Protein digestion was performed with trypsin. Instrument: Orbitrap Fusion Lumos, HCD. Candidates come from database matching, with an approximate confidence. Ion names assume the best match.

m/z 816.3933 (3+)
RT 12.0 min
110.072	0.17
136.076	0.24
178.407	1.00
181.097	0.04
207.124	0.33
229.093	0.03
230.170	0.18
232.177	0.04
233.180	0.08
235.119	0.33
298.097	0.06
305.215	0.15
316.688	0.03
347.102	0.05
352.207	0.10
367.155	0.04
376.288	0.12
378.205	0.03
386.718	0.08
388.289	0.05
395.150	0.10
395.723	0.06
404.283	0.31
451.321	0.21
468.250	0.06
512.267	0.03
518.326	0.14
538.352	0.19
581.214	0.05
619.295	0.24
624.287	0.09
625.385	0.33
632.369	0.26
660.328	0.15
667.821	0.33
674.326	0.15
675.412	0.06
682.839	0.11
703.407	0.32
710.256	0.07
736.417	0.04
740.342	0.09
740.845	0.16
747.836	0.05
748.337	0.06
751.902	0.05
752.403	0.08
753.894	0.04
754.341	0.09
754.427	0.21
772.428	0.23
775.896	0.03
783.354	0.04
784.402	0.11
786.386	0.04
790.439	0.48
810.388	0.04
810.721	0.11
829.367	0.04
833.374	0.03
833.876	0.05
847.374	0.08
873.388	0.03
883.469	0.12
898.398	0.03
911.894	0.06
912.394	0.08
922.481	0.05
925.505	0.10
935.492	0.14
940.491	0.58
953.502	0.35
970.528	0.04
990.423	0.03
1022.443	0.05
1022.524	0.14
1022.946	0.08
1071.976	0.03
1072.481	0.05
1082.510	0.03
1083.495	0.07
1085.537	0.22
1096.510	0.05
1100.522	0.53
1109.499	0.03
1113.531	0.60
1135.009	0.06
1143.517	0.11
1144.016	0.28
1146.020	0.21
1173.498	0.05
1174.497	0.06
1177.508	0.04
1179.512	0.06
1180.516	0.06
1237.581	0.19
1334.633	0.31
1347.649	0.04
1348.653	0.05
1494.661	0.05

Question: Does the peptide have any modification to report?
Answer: Yes, record a TMTpro tag on the N-terminus, carbamidomethylation on C7, carbamidomethylation on C10 and a TMTpro tag on K16.

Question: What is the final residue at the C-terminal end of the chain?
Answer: Lysine (K)

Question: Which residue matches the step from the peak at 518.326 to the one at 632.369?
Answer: A gap of 114.043 fits asparagine (N), residue mass 114.043.

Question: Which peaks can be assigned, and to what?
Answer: 451.321 [y1 +K(tmtpro)], 538.352 [y2 +S], 625.385 [y3 +S], 754.427 [y4 +E], 883.469 [y5 +E], 940.491 [y6 +G], 1100.522 [y7 +C(cam)], 1237.581 [y8 +H], 619.295 [y8^2+], 1334.633 [y9 +P], 667.821 [y9^2+], 1494.661 [y10 +C(cam)], 747.836 [y10^2+], 829.367 [y11^2+ +Y], 1022.443 [y15^2+], 404.283 [b1 +(tmtpro)-V], 518.326 [b2 +N], 632.369 [b3 +N], 703.407 [b4 +A], 790.439 [b5 +S], 953.502 [b6 +Y], 1113.531 [b7 +C(cam)], 1347.649 [b9 +PH], 674.326 [b9^2+], 754.341 [b10^2+ +C(cam)], 847.374 [b12^2+ +GE], 911.894 [b13^2+ +E], 736.417 [y4-H2O], 922.481 [y6-H2O], 1082.510 [y7-H2O], 1083.495 [y7-NH3], 772.428 [b5-H2O], 935.492 [b6-H2O], 1096.510 [b7-NH3], 990.423 [b15-NH3^2+], 376.288 [a1], 675.412 [a4], 925.505 [a6], 1085.537 [a7], 810.388 [parent-H2O^3+], 810.721 [parent-NH3^3+], 207.124 [int(PH-CO)], 229.093 [int(NN)], 235.119 [int(PH)], 298.097 [int(HC(cam))], 347.102 [int(C(cam)GE)], 395.150 [int(C(cam)PH)], 581.214 [int(PHC(cam)GE)], 710.256 [int(PHC(cam)GEE)], 110.072 [immonium H], 136.076 [immonium Y], 305.215 [tag ion], 748.337 [y10^2+ isotope], 912.394 [b13^2+ isotope], 1022.946 [y15^2+ isotope], 1348.653 [b9 isotope]

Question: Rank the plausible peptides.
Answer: (tmtpro)-VNNASYC(cam)PHC(cam)GEESSK(tmtpro)
Estimated confidence: near certain, 99%
Next best: n/a

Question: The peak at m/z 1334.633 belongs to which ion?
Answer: m/z 1334.633 is assigned as y9, that is, the last 9 residues (PHCGEESSK), charge 1+.

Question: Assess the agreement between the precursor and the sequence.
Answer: The calculated m/z is 816.3907, so the error is +3.2 ppm.